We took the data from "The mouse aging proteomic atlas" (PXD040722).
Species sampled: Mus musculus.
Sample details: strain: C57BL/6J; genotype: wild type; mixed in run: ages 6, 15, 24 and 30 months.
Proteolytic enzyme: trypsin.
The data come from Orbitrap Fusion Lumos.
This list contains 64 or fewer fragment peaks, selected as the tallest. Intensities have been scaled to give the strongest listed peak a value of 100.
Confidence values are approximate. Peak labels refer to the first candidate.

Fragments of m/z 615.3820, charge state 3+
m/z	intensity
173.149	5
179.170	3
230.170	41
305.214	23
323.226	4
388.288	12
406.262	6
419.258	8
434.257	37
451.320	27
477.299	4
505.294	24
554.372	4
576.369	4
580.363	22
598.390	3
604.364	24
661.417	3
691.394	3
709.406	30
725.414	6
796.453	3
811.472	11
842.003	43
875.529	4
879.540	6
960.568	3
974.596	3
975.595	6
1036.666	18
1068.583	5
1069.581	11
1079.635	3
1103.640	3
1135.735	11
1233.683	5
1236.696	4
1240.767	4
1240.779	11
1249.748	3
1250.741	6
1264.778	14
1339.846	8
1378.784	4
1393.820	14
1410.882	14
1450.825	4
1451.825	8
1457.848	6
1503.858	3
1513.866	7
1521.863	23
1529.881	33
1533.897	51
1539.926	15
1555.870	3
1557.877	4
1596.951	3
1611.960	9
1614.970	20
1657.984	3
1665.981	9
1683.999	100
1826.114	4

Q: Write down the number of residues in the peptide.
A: 8 residues in total.

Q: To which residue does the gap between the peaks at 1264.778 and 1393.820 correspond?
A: The residue matching the gap of 129.042 is glutamate (E), residue mass 129.043.

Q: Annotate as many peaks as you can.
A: 451.320 -> y1; 580.363 -> y2; 709.406 -> y3; 1240.779 -> y5; 1339.846 -> y6; 1410.882 -> y7; 434.257 -> b1; 505.294 -> b2; 604.364 -> b3; 1036.666 -> b4; 1135.735 -> b5; 1264.778 -> b6; 1393.820 -> b7; 691.394 -> y3-H2O; 661.417 -> y6-H2O^2; 406.262 -> a1; 477.299 -> a2; 576.369 -> a3; 305.214 -> cleaved tag

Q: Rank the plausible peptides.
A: [TMTpro]-EAVK[TMTpro]VEEK[TMTpro], probability 0.99